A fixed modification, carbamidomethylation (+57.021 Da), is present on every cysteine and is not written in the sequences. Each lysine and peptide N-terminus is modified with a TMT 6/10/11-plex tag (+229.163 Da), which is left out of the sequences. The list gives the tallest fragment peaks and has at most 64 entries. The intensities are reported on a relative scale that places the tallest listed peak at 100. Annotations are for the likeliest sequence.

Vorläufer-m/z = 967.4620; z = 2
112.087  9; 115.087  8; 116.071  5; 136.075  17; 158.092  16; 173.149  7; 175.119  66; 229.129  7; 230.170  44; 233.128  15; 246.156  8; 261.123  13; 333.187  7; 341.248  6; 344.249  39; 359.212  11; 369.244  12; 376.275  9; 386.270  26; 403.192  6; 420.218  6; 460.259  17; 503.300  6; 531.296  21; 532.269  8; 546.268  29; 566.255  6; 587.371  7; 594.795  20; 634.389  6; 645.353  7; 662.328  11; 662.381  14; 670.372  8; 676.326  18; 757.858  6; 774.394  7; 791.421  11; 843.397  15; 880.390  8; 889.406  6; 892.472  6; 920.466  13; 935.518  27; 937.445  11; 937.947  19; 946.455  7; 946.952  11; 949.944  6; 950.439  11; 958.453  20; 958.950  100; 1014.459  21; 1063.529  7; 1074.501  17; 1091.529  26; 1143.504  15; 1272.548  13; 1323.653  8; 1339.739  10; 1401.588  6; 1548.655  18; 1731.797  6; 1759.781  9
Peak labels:
175.119 y1 +R
246.156 y2 +A
333.187 y3 +S
420.218 y4 +S
843.397 y7 +PYY
1014.459 y9 +GN
1143.504 y10 +E
1272.548 y11 +E
1401.588 y12 +E
1548.655 y13 +F
386.270 b1 +R
662.381 b3 +FE
791.421 b4 +E
920.466 b5 +E
1091.529 b7 +GN
546.268 b7++
594.795 b8++ +P
676.326 b9++ +Y
757.858 b10++ +Y
158.092 y1-NH3
229.129 y2-NH3
403.192 y4-NH3
566.255 y5-NH3
645.353 b3-NH3
774.394 b4-NH3
1074.501 b7-NH3
634.389 a3
892.472 a5
1063.529 a7
958.453 parent-H2O++
958.950 parent-NH3++
233.128 internal PY-CO
261.123 internal PY
112.087 immonium R-NH3
136.075 immonium Y
230.170 whole tag
Candidate peptides:
* RFEEEGNPYYSSAR, 0.99
Modified residues: only the fixed ones
Formula: C82[13C]4H125N22[15N]O28
Theoretical neutral mass: 1932.9169 Da
Error: -3.8 ppm
Matched intensity: 67%
Backbone bonds with an ion: 12 of 13
From protein: Methylcrotonoyl-CoA carboxylase beta chain, mitochondrial (Mccc2, Q3ULD5)
Location: 512-525
Precursor neutral mass: 1932.909 Da
Residues whose order the peaks leave open: G6-N7

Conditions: Biological source: Mus musculus. Experimental condition: material: CD4+ T cell blasts; extract: streptavidin affinity purification; mixed: p110δ-AviTag vs control pull-down, unstimulated vs TCR-stimulated. Proteins were subjected to digestion with trypsin. Instrument = Q Exactive Plus; fragmentation = HCD.